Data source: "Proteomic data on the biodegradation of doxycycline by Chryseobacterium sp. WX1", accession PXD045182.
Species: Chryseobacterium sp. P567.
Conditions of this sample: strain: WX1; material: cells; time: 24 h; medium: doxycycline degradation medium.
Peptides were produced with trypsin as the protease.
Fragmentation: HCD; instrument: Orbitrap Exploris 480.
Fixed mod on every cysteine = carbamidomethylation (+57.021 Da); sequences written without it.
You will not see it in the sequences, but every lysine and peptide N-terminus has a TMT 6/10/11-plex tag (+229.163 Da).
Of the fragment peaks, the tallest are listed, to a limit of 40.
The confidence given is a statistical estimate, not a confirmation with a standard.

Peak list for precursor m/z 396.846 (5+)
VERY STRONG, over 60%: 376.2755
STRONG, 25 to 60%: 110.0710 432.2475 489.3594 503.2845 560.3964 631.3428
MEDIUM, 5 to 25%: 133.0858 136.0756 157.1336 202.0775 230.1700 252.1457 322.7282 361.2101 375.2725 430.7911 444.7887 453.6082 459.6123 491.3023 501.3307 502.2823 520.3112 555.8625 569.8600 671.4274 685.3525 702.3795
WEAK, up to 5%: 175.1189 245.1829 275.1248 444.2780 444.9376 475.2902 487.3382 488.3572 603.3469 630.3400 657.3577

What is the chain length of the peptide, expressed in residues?
Residue count: 11.

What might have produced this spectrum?
KGPFIHHTLDK, almost certain

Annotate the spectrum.
376.2755 y1 +K
491.3023 y2 +D
322.7282 b2^2+ +KG
444.7887 b4^2+ +PF
501.3307 b5^2+ +I
569.8600 b6^2+ +H
459.6123 b8^3+ +HT
110.0710 imm H
230.1700 cleaved tag

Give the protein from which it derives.
Small ribosomal subunit protein uS19 (rpsS, A0A0N0IVC5, Chryseobacterium indologenes), residues 7 to 17.

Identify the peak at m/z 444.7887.
m/z 444.7887 is identified as b4^2+, representing the first 4 residues (KGPF), charge 2+.